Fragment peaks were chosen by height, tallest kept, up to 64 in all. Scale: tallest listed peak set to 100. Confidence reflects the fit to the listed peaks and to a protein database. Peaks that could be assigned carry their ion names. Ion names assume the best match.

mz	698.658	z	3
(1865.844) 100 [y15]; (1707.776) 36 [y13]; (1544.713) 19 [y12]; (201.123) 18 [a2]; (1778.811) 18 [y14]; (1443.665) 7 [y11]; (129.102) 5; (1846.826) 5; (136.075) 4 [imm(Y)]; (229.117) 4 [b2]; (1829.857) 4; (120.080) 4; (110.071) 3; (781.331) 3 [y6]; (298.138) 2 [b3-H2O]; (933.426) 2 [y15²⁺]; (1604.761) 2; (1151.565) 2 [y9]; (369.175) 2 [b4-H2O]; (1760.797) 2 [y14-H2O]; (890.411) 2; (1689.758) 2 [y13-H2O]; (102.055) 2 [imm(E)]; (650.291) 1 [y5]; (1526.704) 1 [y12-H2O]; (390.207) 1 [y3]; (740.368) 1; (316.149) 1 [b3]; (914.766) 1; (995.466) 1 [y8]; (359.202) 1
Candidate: DISAYTYERTLMMEQRS
Chance of being right: 0.99
Other candidates: none close
Modified residues: none | Chemical formula: C88H140N24O31S2 | Bond coverage: 10 of 16 | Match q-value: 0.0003 | Neutral mass: 2092.952 Da | Order not shown by the fragments: D1-I2, Y7-E8, T10-L11, M13-E14, Q15-S17

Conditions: This one is from Bos taurus. No protease step here; the peptides were measured undigested.